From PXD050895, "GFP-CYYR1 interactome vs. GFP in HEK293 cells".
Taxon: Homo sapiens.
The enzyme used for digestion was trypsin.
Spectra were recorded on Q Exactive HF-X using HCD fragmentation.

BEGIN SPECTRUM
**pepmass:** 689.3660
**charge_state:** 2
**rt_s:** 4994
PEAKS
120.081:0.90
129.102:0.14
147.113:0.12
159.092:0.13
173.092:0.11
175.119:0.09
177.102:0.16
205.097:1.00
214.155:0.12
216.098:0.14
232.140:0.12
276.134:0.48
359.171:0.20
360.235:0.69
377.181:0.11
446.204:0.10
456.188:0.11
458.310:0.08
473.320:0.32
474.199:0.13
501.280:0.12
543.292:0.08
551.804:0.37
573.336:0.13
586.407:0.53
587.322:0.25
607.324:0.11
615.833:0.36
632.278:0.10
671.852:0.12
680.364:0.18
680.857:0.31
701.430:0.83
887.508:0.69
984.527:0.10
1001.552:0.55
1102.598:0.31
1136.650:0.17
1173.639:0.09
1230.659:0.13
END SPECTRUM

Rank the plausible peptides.
FGATNWDLIGRK
Confidence: 0.99
Competing matches: none close

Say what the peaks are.
y1+ at 147.113, y3+ at 360.235, y4+ at 473.320, y5+ at 586.407, y6+ at 701.430, y7+ at 887.508, y8+ at 1001.552, y8++ at 501.280, y9+ at 1102.598, y9++ at 551.804, y10+ at 1173.639, y10++ at 587.322, y11+ at 1230.659, y11++ at 615.833, b2+ at 205.097, b3+ at 276.134, b4+ at 377.181, y1-H2O+ at 129.102, y8-NH3+ at 984.527, y9-NH3++ at 543.292, y11-NH3++ at 607.324, b4-H2O+ at 359.171, b5-NH3+ at 474.199, a2+ at 177.102, prec-H2O++ at 680.364, prec-NH3++ at 680.857, int AT at 173.092, int TN at 216.098, immonium F at 120.081, immonium W at 159.092

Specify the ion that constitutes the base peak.
m/z 205.097 is assigned as b2+, that is, the first 2 residues (FG), charge 1+.

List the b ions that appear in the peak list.
b2, b3 and b4.

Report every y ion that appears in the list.
y1, y3, y4, y5, y6, y7, y8, y9, y10 and y11.